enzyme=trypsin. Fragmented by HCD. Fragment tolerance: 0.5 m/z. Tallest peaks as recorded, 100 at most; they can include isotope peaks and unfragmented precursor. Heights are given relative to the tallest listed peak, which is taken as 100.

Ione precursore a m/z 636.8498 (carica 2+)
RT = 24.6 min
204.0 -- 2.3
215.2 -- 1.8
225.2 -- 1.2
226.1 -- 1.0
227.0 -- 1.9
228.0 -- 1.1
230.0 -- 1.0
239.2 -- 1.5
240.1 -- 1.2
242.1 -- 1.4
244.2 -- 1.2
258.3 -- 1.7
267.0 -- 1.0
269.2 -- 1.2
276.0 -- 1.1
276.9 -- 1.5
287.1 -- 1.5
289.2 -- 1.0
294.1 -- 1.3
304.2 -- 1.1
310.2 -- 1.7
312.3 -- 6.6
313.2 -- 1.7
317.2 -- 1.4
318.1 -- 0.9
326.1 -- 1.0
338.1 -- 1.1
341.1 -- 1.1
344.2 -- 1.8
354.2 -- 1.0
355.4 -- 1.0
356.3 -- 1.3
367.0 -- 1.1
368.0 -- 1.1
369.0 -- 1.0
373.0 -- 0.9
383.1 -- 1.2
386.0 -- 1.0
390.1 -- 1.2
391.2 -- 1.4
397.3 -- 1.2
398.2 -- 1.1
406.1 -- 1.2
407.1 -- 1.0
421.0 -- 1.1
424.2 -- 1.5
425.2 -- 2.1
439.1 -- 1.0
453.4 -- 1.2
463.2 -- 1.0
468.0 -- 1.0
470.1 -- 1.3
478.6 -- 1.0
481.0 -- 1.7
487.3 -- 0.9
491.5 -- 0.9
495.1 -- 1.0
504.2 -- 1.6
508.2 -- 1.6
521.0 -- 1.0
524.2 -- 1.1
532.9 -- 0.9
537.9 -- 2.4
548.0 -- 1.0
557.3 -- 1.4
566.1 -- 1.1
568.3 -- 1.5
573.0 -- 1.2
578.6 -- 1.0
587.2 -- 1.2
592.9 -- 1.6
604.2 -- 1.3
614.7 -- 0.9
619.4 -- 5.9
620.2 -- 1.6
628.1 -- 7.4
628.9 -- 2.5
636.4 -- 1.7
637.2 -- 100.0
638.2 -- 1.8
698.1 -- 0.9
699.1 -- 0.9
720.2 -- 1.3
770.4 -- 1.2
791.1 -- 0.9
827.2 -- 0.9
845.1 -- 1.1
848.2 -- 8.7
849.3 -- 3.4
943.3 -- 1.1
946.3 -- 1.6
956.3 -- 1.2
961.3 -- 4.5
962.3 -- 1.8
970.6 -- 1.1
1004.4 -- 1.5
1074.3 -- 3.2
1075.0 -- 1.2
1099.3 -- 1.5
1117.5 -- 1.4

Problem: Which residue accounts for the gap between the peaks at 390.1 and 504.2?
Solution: Subtraction gives 114.1, which matches the residue mass of asparagine (N) (114.0).

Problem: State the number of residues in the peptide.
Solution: Number of residues: 12.

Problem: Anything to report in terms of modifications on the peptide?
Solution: No, none to report.

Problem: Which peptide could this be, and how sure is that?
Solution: VVILGGDDNSRK
Certainty: 99%
Close rivals: none in contention

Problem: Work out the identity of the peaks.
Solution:
ion	m/z
y8	848.2
precursor-H2O^2	628.1
b3	312.3
y5	619.4
y9	961.3
y8 isotope	849.3
y10	1074.3
b4	425.2
y9 isotope	962.3
y5 isotope	620.2
y4	504.2
b3-H2O	294.1
y3	390.1
y7	791.1

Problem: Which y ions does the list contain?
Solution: y3, y4, y5, y7, y8, y9 and y10.